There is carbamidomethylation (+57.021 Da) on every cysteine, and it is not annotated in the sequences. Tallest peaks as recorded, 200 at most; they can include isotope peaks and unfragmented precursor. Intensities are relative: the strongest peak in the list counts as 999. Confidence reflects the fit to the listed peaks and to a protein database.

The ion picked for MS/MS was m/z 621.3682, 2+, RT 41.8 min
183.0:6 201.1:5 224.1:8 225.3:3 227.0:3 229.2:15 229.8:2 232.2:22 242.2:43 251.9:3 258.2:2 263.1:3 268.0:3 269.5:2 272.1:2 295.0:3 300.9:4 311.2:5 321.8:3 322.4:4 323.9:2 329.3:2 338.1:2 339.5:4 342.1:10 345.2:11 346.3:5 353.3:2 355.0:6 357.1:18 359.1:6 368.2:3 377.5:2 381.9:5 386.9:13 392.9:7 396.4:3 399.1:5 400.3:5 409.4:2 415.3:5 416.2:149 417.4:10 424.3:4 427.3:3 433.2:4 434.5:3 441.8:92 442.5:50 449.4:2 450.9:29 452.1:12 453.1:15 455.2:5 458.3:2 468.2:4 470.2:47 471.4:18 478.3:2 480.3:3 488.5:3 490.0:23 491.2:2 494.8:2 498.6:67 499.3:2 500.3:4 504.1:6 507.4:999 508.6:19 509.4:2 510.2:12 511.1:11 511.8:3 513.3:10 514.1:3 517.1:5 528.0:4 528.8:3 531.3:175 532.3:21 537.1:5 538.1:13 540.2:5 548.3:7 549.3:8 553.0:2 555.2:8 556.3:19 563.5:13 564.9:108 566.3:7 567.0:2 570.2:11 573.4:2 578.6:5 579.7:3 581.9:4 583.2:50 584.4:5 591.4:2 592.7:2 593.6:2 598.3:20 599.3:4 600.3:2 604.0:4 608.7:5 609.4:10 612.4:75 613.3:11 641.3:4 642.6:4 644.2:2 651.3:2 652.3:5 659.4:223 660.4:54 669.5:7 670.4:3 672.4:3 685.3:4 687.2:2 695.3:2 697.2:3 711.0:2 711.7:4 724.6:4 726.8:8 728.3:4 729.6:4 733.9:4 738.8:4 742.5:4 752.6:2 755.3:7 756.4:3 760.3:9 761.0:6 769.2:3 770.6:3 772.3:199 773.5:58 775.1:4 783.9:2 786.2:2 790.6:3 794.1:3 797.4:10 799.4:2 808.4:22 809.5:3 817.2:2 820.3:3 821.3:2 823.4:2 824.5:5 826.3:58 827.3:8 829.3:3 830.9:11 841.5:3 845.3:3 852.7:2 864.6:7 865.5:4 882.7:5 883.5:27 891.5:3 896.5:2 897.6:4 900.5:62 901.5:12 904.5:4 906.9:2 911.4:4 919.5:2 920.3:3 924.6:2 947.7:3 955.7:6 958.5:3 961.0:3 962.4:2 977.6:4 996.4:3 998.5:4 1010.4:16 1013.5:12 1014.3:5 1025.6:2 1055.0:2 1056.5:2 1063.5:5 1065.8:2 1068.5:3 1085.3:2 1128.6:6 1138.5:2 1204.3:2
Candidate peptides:
1. IDIQIKDAIGR (confidence 99%)
PTMs: none | Intensity explained: 72% | Backbone bonds with an ion: 8 of 10 | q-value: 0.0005 | Source protein: Threonine--tRNA ligase 1, cytoplasmic (TARS1, P26639) | Location: 544-554 | Neutral mass: 1240.722 Da | Residues whose order the peaks leave open: A8-I9, G10-R11
Ions assigned: 507.4 y9^2, 659.4 y6, 772.3 y7, 531.3 y5, 416.2 y4, 564.9 y10^2, 441.8 y8-18^2, 612.4 parent-18^2, 900.5 y8, 773.5 y7 13C, 826.3 b7, 660.4 y6 13C, 583.2 b5, 470.2 b4, 450.9 y8^2, 883.5 y8-17, 232.2 y2, 808.4 b7-18, 532.3 y5 13C, 471.4 b4 13C, 901.5 y8 13C, 417.4 y4 13C, 827.3 b7 13C, 584.4 b5 13C, 809.5 b7-18 13C

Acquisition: The sample is from Homo sapiens. Sample conditions: material: cultured cells; health: colorectal cancer; mixed cell lines: SW480 (non-metastatic) and SW620 (metastatic). Digest: trypsin. Acquisition was done on LTQ Orbitrap Velos. Fragment tolerance: 0.5 m/z.